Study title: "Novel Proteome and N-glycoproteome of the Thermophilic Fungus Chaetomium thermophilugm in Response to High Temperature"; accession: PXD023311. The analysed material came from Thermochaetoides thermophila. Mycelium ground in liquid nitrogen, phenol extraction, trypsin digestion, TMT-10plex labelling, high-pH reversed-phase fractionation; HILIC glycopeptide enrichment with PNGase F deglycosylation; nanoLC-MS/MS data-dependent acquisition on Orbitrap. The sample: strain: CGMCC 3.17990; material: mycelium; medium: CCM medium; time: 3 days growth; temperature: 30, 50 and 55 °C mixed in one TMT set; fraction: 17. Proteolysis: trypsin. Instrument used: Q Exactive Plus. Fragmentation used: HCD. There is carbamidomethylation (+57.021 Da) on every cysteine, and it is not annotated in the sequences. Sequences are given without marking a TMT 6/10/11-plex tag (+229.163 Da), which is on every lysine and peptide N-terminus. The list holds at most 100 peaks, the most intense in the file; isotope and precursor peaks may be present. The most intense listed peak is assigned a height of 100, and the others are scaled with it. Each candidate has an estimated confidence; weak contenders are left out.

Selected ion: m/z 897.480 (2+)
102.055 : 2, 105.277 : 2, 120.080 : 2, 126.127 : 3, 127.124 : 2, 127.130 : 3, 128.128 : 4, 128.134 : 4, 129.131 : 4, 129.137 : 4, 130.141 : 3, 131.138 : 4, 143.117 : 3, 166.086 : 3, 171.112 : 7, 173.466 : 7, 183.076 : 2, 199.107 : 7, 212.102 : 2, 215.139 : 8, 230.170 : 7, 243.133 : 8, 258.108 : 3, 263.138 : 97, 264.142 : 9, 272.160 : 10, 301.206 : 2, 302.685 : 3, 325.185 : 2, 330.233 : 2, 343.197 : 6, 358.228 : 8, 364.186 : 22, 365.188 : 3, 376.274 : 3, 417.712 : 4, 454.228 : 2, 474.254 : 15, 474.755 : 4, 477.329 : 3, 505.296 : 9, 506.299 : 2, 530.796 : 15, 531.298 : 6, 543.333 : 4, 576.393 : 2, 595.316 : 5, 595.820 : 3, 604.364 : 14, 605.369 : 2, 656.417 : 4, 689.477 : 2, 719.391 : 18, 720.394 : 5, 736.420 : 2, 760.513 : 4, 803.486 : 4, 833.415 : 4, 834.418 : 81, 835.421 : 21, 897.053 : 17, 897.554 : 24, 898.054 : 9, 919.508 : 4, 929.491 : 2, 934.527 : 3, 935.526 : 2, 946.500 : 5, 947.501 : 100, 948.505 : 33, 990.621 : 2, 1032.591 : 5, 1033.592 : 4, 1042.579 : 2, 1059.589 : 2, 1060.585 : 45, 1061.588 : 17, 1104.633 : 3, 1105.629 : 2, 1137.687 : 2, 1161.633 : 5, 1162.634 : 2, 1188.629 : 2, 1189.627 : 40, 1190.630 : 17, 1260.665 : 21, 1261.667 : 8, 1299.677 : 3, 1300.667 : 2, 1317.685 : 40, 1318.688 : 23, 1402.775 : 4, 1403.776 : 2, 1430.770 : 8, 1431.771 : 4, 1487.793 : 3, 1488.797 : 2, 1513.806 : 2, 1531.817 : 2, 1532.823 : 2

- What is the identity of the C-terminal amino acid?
  Phenylalanine, symbol F.

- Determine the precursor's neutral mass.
  Subtract 1.00728 from the m/z and multiply the result by 2: 1792.945 Da.

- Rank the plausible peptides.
  QFVDDLLEAGITPF 99%

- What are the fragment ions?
  y1 = 166.09; y2 = 263.14; y3 = 364.19; b1 = 358.23; b2 = 505.30; b3 = 604.36; b4 = 719.39; b5 = 834.42; b6 = 947.50; b7 = 1060.59; b8 = 1189.63; b9 = 1260.67; b10 = 1317.69; b11 = 1430.77; b12 = 1531.82; b6-18 = 929.49; b7-18 = 1042.58; b10-18 = 1299.68; b12-18 = 1513.81; a1 = 330.23; a6 = 919.51; a7 = 1032.59; a8 = 1161.63; a11 = 1402.78; int GI-28 = 143.12; int GI = 171.11; int TP = 199.11; int IT = 215.14; int LE = 243.13; int EAG = 258.11; int GIT = 272.16; int AGIT = 343.20; E immonium = 102.06; F immonium = 120.08; intact tag = 230.17; reporter = 126.13; reporter = 127.12; reporter = 127.13; reporter = 128.13; reporter = 128.13; reporter = 129.13; reporter = 129.14; reporter = 130.14; reporter = 131.14; y2 M+1 = 264.14; y3 M+1 = 365.19; b2 M+1 = 506.30; b3 M+1 = 605.37; b4 M+1 = 720.39; b5 M+1 = 835.42; b6 M+1 = 948.51; a7 M+1 = 1033.59; b7 M+1 = 1061.59; a8 M+1 = 1162.63; b8 M+1 = 1190.63; b9 M+1 = 1261.67; b10 M+1 = 1318.69; a11 M+1 = 1403.78; b11 M+1 = 1431.77; b12 M+1 = 1532.82

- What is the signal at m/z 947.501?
  At m/z 947.501: b6, corresponding to the first 6 residues (QFVDDL), charge 1+.

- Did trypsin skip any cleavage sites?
  It has none.

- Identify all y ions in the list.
  y1, y2 and y3.

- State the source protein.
  beta-glucosidase (CTHT_0070390, G0SHK8, Chaetomium thermophilum), residues 102 to 115.